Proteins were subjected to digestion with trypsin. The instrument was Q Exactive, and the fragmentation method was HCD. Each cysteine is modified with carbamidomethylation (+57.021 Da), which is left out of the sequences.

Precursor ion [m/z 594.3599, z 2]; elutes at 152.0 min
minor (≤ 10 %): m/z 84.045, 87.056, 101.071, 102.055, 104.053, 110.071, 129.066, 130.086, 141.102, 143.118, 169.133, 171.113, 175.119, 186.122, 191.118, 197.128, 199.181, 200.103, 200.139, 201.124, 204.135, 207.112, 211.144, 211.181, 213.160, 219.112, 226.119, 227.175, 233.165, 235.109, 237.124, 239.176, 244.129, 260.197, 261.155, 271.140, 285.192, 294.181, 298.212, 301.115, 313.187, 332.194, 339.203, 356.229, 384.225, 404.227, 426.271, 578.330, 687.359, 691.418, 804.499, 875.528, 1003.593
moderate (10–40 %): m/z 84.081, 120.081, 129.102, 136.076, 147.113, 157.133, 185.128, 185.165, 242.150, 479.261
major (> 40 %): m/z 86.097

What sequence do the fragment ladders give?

Neutral mass 1186.705 Da (precursor m/z 594.3599, 2+).

y ladder, read from the C-terminal end, beginning with water plus a proton (19.018):
y1 147.113: +128.095 = K
y2 261.155: +114.042 = N
y3 332.194: +71.039 = A
y4 479.261: +147.067 = F
y5 578.330: +99.069 = V
y6 691.418: +113.088 = L/I
y7 804.499: +113.081 = L/I
y8 875.528: +71.029 = A
y? 1003.593: +128.065 = possibly Q, or A + G
Last y -> MH+ (whole peptide): 184.12 = possibly A + L/I

b ions: N-terminus first, starting mass one proton (1.007):
b2 185.128: +184.121 = possibly A + L/I
b3 242.150: +57.022 = G
b4 313.187: +71.037 = A
b5 384.225: +71.038 = A

Together the steps give {184.121}GAALLVFANK, with each open stretch written as its mass. Each L may be isoleucine.

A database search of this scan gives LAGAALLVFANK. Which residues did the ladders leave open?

184.121 = LA (calculated 184.121)
Peptide mass: 1186.707 Da (calculated).

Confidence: 0.99
Labelled peaks: 84.08 = Imm-K-NH3, 86.10 = Imm-L/I, 87.06 = Imm-N, 101.07 = AG-CO internal, 120.08 = Imm-F, 129.07 = AG internal, 129.10 = y_1-H2O, 130.09 = y_1-NH3, 147.11 = y_1, 157.13 = a_2, 185.13 = b_2, 185.17 = LV-CO internal, 191.12 = FA-CO internal, 199.18 = LL-CO internal, 200.10 = AGA internal, 213.16 = LV internal, 219.11 = FA internal, 227.18 = LL internal, 242.15 = b_3, 244.13 = y_2-NH3, 261.16 = y_2, 271.14 = AGAA internal, 285.19 = a_4, 298.21 = ALL internal, 313.19 = b_4, 332.19 = y_3, 356.23 = a_5, 384.23 = b_5, 479.26 = y_4, 578.33 = y_5, 691.42 = y_6, 804.50 = y_7, 875.53 = y_8, 1003.59 = y_10